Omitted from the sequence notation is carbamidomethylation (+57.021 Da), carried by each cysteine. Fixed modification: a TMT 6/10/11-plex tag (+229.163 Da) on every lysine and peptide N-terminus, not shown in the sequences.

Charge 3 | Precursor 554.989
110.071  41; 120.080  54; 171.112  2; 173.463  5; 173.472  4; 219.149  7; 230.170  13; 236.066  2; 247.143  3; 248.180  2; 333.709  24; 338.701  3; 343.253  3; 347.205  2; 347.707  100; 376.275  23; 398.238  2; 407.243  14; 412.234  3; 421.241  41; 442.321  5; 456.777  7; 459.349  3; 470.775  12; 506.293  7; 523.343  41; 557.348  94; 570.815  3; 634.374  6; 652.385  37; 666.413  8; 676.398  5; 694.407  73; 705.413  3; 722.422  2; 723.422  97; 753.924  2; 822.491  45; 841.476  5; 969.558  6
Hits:
- LVN(deam)HFVAEFK [very strong]
Molecular formula: C74[13C]8H125N15[15N]2O19
Calculated mass: 1661.9547 Da
Share of listed intensity explained: 92%
Backbone bonds with an ion: 9 of 9
Order not shown by the fragments: none
Assigned peaks: {"imm H": 110.071, "imm F": 120.080, "VA internal": 171.112, "FV-CO internal": 219.149, "tag ion": 230.170, "FV internal": 247.143, "b(4)-H2O++": 338.701, "b(1)": 343.253, "b(4)++": 347.707, "y(1)": 376.275, "b(5)-H2O++": 412.234, "b(5)++": 421.241, "b(2)": 442.321, "b(6)++": 470.775, "b(7)++": 506.293, "y(2)": 523.343, "b(3)": 557.348, "b(8)++": 570.815, "y(3)-H2O": 634.374, "y(3)": 652.385, "a(4)": 666.413, "b(4)-H2O": 676.398, "b(4)": 694.407, "y(4)-H2O": 705.413, "y(4)": 723.422, "y(5)": 822.491, "b(5)": 841.476, "y(6)": 969.558}

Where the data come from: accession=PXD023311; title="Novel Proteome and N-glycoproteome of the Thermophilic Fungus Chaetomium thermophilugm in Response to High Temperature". The sample derives from Thermochaetoides thermophila. Mycelium ground in liquid nitrogen, phenol extraction, trypsin digestion, TMT-10plex labelling, high-pH reversed-phase fractionation; HILIC glycopeptide enrichment with PNGase F deglycosylation; nanoLC-MS/MS data-dependent acquisition on Orbitrap. The proteins were cleaved with trypsin. The instrument was Q Exactive Plus, and the fragmentation method was HCD.